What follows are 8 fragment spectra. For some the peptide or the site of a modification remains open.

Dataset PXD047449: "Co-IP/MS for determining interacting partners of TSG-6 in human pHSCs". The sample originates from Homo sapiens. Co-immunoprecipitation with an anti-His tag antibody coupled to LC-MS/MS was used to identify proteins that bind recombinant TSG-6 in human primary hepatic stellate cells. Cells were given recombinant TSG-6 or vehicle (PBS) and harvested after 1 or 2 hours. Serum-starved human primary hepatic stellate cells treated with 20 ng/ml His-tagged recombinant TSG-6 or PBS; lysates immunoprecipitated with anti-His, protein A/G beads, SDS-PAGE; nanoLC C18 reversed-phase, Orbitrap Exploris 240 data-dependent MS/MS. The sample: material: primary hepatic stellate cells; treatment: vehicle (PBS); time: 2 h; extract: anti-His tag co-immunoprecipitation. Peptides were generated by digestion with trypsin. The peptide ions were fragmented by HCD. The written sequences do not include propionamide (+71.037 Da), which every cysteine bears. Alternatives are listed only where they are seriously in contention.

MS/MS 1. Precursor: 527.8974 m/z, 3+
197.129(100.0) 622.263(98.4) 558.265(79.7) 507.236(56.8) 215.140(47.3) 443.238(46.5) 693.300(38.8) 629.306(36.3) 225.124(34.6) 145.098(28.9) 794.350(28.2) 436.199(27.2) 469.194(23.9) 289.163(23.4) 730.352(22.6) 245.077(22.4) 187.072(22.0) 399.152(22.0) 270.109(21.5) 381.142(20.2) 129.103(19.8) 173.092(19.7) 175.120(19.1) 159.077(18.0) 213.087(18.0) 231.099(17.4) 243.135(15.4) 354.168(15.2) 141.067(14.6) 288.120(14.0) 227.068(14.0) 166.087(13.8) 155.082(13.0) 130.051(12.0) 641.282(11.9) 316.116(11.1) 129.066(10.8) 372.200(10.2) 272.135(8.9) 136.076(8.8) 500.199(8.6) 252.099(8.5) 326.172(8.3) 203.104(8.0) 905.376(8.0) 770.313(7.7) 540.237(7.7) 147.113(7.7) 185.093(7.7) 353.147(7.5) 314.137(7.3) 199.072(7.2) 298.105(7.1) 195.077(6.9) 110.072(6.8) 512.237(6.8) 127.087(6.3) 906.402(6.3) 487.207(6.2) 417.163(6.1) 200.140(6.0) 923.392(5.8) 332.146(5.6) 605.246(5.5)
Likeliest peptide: ELEDATETADAM(ox)NR [99%]
Mods: oxidation on M12
Share of listed intensity explained: 59%
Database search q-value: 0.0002
Protein match: Myosin-9 (MYH9, P35579)
Species: Homo sapiens
Neutral mass: 1580.670 Da
Order taken from the database: E1-L2, E3-D4, A5-T6
Fragment assignments: {"175.120": "y1", "215.140": "a2", "225.124": "b2-H2O", "243.135": "b2", "270.109": "internal-DAT-H2O", "272.135": "y2-NH3", "288.120": "internal-DAT", "289.163": "y2", "298.105": "internal-EDA-H2O", "314.137": "internal-TET-H2O", "316.116": "internal-EDA", "332.146": "internal-TET", "354.168": "b3-H2O", "372.200": "y3-CH4SO", "417.163": "internal-EDAT", "436.199": "y3", "443.238": "y4-CH4SO", "469.194": "b4-H2O", "487.207": "b4", "507.236": "y4", "540.237": "b5-H2O", "558.265": "y5-CH4SO", "622.263": "y5", "629.306": "y6-CH4SO", "641.282": "b6-H2O", "693.300": "y6", "730.352": "y7-CH4SO", "794.350": "y7", "905.376": "y8-H2O", "923.392": "y8"}

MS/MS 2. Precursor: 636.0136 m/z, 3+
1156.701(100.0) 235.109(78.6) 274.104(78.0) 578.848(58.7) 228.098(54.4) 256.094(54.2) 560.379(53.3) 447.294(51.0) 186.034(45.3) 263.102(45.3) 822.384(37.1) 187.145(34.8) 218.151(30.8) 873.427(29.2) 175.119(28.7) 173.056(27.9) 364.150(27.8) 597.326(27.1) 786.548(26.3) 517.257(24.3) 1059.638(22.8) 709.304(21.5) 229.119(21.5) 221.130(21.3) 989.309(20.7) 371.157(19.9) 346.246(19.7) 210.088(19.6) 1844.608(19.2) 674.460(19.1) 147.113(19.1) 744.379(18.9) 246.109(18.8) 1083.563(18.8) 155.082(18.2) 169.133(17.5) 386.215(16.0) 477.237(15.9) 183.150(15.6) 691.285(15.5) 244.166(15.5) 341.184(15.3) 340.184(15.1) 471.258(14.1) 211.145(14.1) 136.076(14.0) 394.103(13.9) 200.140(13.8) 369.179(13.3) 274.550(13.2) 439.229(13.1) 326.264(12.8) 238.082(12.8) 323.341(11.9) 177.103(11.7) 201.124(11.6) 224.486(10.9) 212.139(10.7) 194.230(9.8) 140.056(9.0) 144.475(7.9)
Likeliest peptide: DGTIDFTPGSELLITKAK [99%]
Mods: none
Share of listed intensity explained: 44%
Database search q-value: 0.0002
Protein match: Unconventional myosin-Ic (MYO1C, O00159)
Species: Homo sapiens
Neutral mass: 1905.019 Da
Order taken from the database: D1-G2, I4-T7, G9-E11
Fragment assignments: {"147.113": "y1", "173.056": "b2", "200.140": "y2-H2O", "201.124": "y2-NH3", "218.151": "y2", "246.109": "a3", "256.094": "b3-H2O", "274.104": "b3", "346.246": "y3", "364.150": "internal-DFT", "369.179": "b4-H2O", "371.157": "internal-PGSE", "447.294": "y4", "477.237": "internal-TIDF", "560.379": "y5", "578.848": "y11++", "597.326": "internal-PGSELL", "786.548": "y7", "1059.638": "y10", "1156.701": "y11"}

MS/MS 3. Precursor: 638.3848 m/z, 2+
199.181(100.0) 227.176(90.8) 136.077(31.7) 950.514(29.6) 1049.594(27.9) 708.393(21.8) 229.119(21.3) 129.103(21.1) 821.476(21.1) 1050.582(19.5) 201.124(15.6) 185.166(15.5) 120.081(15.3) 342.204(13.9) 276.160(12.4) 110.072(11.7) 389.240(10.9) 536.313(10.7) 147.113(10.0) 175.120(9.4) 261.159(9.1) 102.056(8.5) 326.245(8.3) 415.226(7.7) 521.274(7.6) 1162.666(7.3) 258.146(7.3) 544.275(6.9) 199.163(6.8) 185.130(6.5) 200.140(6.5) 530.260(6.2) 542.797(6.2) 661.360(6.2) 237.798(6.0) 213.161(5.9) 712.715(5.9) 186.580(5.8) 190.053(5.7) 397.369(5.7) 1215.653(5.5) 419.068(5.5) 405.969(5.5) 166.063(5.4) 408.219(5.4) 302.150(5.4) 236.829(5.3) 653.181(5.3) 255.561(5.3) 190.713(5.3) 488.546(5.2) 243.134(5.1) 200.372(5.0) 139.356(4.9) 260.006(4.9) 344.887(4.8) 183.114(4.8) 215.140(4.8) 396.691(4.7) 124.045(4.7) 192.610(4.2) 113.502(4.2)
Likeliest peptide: ILVELATFLEK [99%]
Mods: none
Share of listed intensity explained: 66%
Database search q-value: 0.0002
Protein match: Myoferlin (MYOF, Q9NZM1)
Species: Homo sapiens
Neutral mass: 1274.755 Da
Order taken from the database: A6-T7
Fragment assignments: {"102.056": "imm. E", "120.081": "imm. F", "129.103": "y1-H2O", "147.113": "y1", "185.130": "internal-LA", "185.166": "internal-LV-CO", "199.181": "a2", "201.124": "internal-VE-CO", "213.161": "internal-LV", "215.140": "internal-EL-CO", "227.176": "b2", "229.119": "internal-VE", "243.134": "internal-EL", "258.146": "y2-H2O", "261.159": "internal-FL", "276.160": "y2", "326.245": "b3", "342.204": "internal-LVE", "389.240": "y3", "536.313": "y4", "708.393": "y6", "821.476": "y7", "950.514": "y8", "1049.594": "y9", "1162.666": "y10"}

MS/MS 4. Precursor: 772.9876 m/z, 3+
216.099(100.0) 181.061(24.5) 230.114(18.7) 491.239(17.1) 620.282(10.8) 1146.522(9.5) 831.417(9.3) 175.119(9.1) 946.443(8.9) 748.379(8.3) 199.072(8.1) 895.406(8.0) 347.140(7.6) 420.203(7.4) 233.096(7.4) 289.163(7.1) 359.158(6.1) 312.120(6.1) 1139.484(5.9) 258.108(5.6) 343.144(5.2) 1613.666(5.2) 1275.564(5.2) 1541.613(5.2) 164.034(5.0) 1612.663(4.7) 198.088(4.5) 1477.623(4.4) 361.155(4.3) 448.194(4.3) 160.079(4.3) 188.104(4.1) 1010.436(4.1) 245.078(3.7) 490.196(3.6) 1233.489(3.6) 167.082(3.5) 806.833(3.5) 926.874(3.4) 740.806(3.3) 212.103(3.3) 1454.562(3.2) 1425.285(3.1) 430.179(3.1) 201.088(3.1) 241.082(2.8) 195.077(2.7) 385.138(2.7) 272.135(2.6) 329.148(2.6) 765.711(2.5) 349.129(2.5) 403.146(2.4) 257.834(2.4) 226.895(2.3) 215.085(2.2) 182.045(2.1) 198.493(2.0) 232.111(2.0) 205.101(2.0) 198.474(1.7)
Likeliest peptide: SQMTQEASDEAEDM(ox)KEAMNR [99%]
Mods: oxidation on M14
Share of listed intensity explained: 81%
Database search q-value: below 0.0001
Protein match: Ankycorbin (RAI14, Q9P0K7)
Species: Homo sapiens
Neutral mass: 2315.941 Da
Order taken from the database: S1-Q2, Q5-E6, S8-A11
Fragment assignments: {"175.119": "y1", "188.104": "a2", "198.088": "b2-H2O", "199.072": "b2-NH3", "201.088": "internal-EA", "205.101": "internal-MT-CO", "212.103": "internal-TQ-H2O", "215.085": "internal-MT-H2O", "216.099": "b2", "230.114": "internal-TQ", "233.096": "internal-MT", "245.078": "internal-DE", "258.108": "internal-QE", "272.135": "y2-NH3", "289.163": "y2", "329.148": "internal-QEA", "343.144": "internal-QMT-H2O", "347.140": "b3", "359.158": "internal-TQE", "361.155": "internal-QMT", "403.146": "internal-EASD", "420.203": "y3", "430.179": "b4-H2O", "448.194": "b4", "490.196": "internal-MTQE", "491.239": "y4", "620.282": "y5", "748.379": "y6", "806.833": "y14++", "831.417": "y7-CH4SO", "895.406": "y7", "926.874": "y16-NH3++", "946.443": "y8-CH4SO", "1010.436": "y8", "1139.484": "y9", "1146.522": "y10-CH4SO", "1275.564": "y11-CH4SO", "1477.623": "y13-CH4SO", "1541.613": "y13", "1612.663": "y14", "1613.666": "y14 isotope"}

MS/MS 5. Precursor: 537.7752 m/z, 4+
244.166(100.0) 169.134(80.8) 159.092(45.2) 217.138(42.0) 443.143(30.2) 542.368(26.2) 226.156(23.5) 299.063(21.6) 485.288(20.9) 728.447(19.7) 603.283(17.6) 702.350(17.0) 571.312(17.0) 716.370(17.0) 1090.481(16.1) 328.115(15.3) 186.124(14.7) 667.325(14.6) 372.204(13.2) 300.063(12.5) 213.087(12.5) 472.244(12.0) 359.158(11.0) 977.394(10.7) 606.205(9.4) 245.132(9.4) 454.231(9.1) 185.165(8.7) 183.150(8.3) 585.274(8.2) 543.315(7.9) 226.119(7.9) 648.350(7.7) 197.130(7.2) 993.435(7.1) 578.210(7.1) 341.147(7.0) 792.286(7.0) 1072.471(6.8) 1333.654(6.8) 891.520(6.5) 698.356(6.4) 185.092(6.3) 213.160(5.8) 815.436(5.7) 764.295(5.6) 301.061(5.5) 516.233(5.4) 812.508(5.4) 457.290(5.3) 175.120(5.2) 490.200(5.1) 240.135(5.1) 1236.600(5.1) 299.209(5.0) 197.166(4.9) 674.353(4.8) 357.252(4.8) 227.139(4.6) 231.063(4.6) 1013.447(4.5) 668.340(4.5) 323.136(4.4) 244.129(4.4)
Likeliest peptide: LMDDKLVPDDDYWGKIPK [99%]
Mods: none
Share of listed intensity explained: 57%
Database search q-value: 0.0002
Protein match: Supervillin (SVIL, O95425)
Species: Homo sapiens
Neutral mass: 2147.072 Da
Order taken from the database: L1-M2, D3-K5, G14-K15, P17-K18
Fragment assignments: {"159.092": "imm. W", "217.138": "a2", "226.156": "y2-H2O", "227.139": "y2-NH3", "244.166": "y2", "245.132": "b2", "299.209": "internal-GKI", "328.115": "internal-PDD", "357.252": "y3", "359.158": "internal-DDK", "372.204": "internal-WGK", "443.143": "internal-PDDD", "472.244": "internal-DDKL", "485.288": "internal-WGKI", "490.200": "internal-MDDK", "542.368": "y5", "585.274": "b5-H2O", "603.283": "b5", "606.205": "internal-PDDDY", "667.325": "y11++", "698.356": "b6-H2O", "716.370": "b6", "728.447": "y6", "792.286": "internal-PDDDYW", "815.436": "b7", "891.520": "y7", "1236.600": "y10", "1333.654": "y11"}

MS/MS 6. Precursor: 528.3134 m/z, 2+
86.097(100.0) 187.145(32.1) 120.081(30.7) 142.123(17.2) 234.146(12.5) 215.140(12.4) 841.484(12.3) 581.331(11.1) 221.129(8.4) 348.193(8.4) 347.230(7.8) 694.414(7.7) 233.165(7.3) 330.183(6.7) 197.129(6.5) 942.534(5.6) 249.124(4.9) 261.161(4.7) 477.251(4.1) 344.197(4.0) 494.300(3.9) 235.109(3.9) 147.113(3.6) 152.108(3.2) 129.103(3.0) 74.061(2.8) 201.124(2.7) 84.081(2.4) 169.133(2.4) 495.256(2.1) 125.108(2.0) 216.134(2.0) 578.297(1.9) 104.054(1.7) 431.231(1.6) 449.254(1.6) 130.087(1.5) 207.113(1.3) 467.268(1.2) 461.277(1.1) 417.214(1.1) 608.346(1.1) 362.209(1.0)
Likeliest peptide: ITHKTLTGGK [90%]
Mods: none
Share of listed intensity explained: 60%
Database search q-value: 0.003
Protein match: Zinc finger protein 782 (ZNF782, Q6ZMW2)
Species: Homo sapiens
Neutral mass: 1054.612 Da
Order taken from the database: H3-T5
Fragment assignments: {"74.061": "imm. T", "84.081": "imm. K-NH3", "86.097": "imm. L/I", "129.103": "y1-H2O", "130.087": "y1-NH3", "147.113": "y1", "187.145": "a2", "197.129": "b2-H2O", "215.140": "b2", "261.161": "y3", "344.197": "y4-H2O", "362.209": "y4", "581.331": "b5", "694.414": "b6", "841.484": "y8", "942.534": "y9"}

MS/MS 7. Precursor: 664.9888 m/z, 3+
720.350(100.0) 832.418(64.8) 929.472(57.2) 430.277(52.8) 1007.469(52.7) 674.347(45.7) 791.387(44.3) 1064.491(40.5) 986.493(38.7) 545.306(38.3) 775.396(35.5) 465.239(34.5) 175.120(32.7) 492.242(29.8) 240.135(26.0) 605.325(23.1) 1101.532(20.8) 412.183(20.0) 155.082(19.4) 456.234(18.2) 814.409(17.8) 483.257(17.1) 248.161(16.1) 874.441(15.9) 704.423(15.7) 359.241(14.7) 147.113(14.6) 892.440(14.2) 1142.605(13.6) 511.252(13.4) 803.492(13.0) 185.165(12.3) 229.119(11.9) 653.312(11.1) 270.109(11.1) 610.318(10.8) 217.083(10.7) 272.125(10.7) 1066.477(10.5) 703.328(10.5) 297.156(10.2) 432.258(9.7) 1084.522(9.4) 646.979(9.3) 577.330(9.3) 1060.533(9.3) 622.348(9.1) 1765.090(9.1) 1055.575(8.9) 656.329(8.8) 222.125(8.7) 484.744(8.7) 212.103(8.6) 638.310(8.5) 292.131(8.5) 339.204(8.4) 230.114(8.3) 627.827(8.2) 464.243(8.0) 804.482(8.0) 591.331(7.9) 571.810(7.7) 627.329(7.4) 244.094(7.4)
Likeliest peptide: RFGMLDATDGPGTEDAALR [99%]
Mods: none
Share of listed intensity explained: 69%
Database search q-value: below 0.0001
Protein match: Myosin phosphatase Rho-interacting protein (MPRIP, Q6WCQ1)
Species: Homo sapiens
Neutral mass: 1991.945 Da
Order taken from the database: R1-M4, A17-L18
Fragment assignments: {"155.082": "internal-GP", "175.120": "y1", "212.103": "internal-GPG", "217.083": "internal-TD", "229.119": "internal-LD", "270.109": "internal-DGP", "359.241": "y3", "430.277": "y4", "456.234": "y9-H2O++", "464.243": "a4", "465.239": "y9++", "484.744": "y10-H2O++", "492.242": "b4", "545.306": "y5", "577.330": "a5", "605.325": "b5", "674.347": "y6", "703.328": "b6-NH3", "720.350": "b6", "775.396": "y7", "791.387": "b7", "814.409": "y8-H2O", "832.418": "y8", "892.440": "b8", "929.472": "y9", "986.493": "y10", "1007.469": "b9", "1064.491": "b10", "1101.532": "y11"}

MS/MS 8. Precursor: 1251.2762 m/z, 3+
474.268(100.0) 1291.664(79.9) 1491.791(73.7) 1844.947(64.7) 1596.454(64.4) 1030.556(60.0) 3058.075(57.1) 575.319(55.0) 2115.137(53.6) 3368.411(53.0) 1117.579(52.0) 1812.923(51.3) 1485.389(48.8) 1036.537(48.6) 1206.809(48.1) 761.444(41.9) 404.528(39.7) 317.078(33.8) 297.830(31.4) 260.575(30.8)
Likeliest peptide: DISAQEGASPASLM(ox)AMGTTSPQLSLSSSPTASVTPTTR [35%] / DISAQEGASPASLMAM(ox)GTTSPQLSLSSSPTASVTPTTR [20%]
Neutral mass: 3750.807 Da
Fragment assignments for the leading candidate: {"474.268": "y4", "575.319": "y5", "1030.556": "y10", "1117.579": "y11", "1291.664": "y13", "1491.791": "y15", "1812.923": "y18-NH3"}